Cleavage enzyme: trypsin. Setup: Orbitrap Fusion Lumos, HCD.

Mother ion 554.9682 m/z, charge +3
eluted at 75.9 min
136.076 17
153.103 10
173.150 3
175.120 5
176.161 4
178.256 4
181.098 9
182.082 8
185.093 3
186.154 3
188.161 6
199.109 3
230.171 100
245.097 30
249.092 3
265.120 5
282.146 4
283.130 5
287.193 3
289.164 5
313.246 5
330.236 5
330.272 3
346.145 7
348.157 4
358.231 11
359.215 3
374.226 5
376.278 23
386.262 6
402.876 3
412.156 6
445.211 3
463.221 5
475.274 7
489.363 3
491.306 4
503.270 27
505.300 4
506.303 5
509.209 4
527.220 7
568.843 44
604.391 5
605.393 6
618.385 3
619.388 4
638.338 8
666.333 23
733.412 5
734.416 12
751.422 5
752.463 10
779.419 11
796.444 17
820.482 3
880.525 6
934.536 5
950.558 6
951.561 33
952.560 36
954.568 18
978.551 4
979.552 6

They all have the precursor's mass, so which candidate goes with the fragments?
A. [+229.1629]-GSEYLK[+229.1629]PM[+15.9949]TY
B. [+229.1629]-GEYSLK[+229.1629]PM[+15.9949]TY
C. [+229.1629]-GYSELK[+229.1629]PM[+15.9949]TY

A = [+229.1629]-GSEYLK[+229.1629]PM[+15.9949]TY.

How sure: fairly confident, 95%
Fragment assignments: 230.171 is intact tag, 568.843 is b6^2+, 503.270 is b3, 666.333 is b4, 136.076 is imm. Y, 779.419 is b5, 182.082 is y1, 638.338 is a4, 527.220 is y4, 346.145 is PM[+15.9949]T internal, 475.274 is a3, 979.552 is y6-18, 412.156 is y3-18, 751.422 is a5, 283.130 is y2, 463.221 is y4-64, 374.226 is b2, 265.120 is y2-18, 509.209 is y4-18, 820.482 is y5-64, 287.193 is b1